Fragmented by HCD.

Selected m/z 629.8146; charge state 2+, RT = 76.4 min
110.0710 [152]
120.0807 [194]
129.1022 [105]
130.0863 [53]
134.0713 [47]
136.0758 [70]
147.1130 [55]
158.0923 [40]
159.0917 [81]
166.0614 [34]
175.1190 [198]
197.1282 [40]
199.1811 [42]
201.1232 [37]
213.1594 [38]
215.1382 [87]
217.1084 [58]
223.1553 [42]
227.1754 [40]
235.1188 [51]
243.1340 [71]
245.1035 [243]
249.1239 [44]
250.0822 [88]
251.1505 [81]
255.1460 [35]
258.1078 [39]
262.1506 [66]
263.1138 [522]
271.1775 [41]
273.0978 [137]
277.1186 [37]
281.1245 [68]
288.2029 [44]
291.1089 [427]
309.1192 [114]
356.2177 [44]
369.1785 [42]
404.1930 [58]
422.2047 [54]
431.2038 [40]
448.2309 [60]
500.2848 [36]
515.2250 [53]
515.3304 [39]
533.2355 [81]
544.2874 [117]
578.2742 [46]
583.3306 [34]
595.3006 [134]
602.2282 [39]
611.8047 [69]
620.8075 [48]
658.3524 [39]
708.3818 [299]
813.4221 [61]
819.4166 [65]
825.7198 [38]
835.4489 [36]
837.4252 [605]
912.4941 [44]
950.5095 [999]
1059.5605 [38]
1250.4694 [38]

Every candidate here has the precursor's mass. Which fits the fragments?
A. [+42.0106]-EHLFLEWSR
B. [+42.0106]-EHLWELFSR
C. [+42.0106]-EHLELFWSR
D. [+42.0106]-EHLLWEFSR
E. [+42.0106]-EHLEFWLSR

Answer: C

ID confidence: confident, 99%
Fragment annotation:
m/z 110.0710: imm H
m/z 120.0807: imm F
m/z 158.0923: y(1)-NH3
m/z 159.0917: imm W
m/z 175.1190: y(1)
m/z 215.1382: internal LE-CO
m/z 223.1553: internal HL-CO
m/z 243.1340: internal LE
m/z 251.1505: internal HL
m/z 262.1506: y(2)
m/z 281.1245: a(2)
m/z 291.1089: b(2)-H2O
m/z 309.1192: b(2)
m/z 356.2177: internal LEL
m/z 404.1930: b(3)-H2O
m/z 422.2047: b(3)
m/z 431.2038: y(3)-NH3
m/z 448.2309: y(3)
m/z 533.2355: b(4)-H2O
m/z 544.2874: y(8) 2+
m/z 578.2742: y(4)-NH3
m/z 595.3006: y(4)
m/z 620.8075: precursor-H2O 2+
m/z 708.3818: y(5)
m/z 819.4166: y(6)-H2O
m/z 837.4252: y(6)
m/z 950.5095: y(7)